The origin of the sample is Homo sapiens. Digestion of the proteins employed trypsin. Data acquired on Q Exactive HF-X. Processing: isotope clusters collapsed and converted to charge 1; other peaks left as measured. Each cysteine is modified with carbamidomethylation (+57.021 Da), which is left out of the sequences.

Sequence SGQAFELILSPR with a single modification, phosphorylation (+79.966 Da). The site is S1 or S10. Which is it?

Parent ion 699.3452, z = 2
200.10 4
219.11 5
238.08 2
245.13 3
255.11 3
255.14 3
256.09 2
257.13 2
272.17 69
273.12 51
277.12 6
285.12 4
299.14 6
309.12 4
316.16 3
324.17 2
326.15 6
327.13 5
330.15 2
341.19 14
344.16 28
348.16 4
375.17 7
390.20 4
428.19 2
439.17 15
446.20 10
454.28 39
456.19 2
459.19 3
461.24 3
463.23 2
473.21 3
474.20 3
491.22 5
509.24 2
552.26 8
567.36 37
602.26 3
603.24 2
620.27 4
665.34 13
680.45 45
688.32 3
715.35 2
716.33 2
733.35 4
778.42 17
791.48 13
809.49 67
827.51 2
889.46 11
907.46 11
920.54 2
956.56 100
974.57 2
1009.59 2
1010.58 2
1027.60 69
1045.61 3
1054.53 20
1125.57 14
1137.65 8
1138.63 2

Result: site S10, SGQAFELILS[Phospho]PR. Judged by b3 at 273.12, b4 at 344.16 and y8 at 1054.53, the fit is to S10 and not to S1.

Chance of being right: 0.99
Assignments:
int. QA	200.10
int. AF	219.11
a3	245.13
b3-H2O	255.11
y2-NH3	255.14
b3-NH3	256.09
int. GQA	257.13
y2	272.17
b3	273.12
int. FE	277.12
a4	316.16
b4-H2O	326.15
b4-NH3	327.13
int. AFE-H2O	330.15
y3-H3PO4	341.19
b4	344.16
int. AFE	348.16
int. FEL	390.20
y3	439.17
y4-H3PO4	454.28
int. AFEL	461.24
a5	463.23
b5-H2O	473.21
b5-NH3	474.20
b5	491.22
y4	552.26
y5-H3PO4	567.36
b6-H2O	602.26
b6-NH3	603.24
b6	620.27
y5	665.34
y6-H3PO4	680.45
b7-H2O	715.35
b7	733.35
y6	778.42
y7-H3PO4	809.49
y7-H2O	889.46
y7	907.46
y8-H3PO4	956.56
y9-H3PO4	1027.60
y8	1054.53
y9	1125.57